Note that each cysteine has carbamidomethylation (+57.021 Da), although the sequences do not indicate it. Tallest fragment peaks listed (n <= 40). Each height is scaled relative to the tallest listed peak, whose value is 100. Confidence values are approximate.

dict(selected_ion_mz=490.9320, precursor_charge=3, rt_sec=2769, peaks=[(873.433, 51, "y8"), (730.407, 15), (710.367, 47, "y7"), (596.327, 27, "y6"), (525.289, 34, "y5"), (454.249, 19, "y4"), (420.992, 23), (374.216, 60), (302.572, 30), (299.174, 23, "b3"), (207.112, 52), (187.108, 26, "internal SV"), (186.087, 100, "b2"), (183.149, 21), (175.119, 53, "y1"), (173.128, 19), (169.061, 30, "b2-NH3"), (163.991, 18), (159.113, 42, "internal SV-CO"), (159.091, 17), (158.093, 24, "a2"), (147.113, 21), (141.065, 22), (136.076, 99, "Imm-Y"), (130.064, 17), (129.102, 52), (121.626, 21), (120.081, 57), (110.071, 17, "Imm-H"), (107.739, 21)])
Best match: ANLLSVYNAAAHAR
Confidence in the match: 99%
Formula: C64H103N21O19 | Calculated monoisotopic mass: 1469.7739 Da | Error: +0.2 ppm | Matched intensity: 56% | Backbone bonds with an ion: 8 of 13 | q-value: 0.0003 | Protein match: Signal recognition particle subunit SRP72 (ASPBRDRAFT_594660, A0A1L9UGV9) | Location: 336-349 | Residues whose order the peaks leave open: A1-N2, L4-V6, A11-A13

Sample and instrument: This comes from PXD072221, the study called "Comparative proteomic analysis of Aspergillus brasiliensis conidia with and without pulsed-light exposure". Sample origin: Aspergillus brasiliensis CBS 101740. Recorded for this sample: strain: CBS 101740; material: conidia; treatment: pulsed light; dose: 1.24 J/cm2. Digestion was done with trypsin. Note that the instrument was Q Exactive HF.